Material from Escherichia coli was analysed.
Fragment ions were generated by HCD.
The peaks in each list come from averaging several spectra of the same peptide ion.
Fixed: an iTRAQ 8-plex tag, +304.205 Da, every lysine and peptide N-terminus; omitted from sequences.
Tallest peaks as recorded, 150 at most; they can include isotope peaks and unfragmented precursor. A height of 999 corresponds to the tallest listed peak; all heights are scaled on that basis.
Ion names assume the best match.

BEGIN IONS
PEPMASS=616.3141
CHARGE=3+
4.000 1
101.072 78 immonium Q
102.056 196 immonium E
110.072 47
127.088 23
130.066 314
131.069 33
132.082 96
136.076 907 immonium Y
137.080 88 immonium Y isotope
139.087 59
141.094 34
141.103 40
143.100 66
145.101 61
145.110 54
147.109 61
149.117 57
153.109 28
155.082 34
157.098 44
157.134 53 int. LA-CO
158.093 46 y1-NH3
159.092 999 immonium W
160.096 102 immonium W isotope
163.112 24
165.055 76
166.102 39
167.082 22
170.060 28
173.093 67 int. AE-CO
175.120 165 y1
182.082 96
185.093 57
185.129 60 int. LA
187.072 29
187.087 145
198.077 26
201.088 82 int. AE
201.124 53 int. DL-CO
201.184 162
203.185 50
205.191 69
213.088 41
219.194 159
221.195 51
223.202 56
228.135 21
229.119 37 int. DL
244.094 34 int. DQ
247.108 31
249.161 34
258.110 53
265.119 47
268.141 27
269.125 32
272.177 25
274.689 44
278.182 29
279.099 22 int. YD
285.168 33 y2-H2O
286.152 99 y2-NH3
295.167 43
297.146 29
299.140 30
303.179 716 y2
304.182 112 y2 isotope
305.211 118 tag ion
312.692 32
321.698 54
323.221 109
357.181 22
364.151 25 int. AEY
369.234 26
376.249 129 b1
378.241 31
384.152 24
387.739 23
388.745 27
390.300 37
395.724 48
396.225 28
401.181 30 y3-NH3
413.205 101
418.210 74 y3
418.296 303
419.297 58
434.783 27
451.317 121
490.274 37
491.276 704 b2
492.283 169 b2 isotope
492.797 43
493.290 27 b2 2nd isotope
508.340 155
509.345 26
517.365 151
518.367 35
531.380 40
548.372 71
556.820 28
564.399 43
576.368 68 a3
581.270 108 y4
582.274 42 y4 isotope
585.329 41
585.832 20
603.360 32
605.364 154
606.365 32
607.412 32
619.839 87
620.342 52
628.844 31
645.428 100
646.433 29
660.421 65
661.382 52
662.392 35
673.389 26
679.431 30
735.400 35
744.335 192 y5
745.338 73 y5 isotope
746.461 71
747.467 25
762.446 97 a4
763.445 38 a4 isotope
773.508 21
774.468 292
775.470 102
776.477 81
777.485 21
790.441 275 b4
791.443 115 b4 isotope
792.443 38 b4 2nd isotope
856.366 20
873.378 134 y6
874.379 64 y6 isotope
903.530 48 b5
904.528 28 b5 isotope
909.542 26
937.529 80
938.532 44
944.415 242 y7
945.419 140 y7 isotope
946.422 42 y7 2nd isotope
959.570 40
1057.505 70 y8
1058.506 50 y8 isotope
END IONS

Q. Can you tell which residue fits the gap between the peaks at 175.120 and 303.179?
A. With a residue mass of 128.059, glutamine (Q) matches the gap of 128.059.

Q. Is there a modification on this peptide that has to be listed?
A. No modification to report.

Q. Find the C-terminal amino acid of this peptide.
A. It is arginine (R).

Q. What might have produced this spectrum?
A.
- ADLWLAEYYDQR: 99%

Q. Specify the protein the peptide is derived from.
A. Phosphoenolpyruvate carboxylase (ppc, P00864), residues 774 to 785.

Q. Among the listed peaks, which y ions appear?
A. y1, y2, y3, y4, y5, y6, y7 and y8.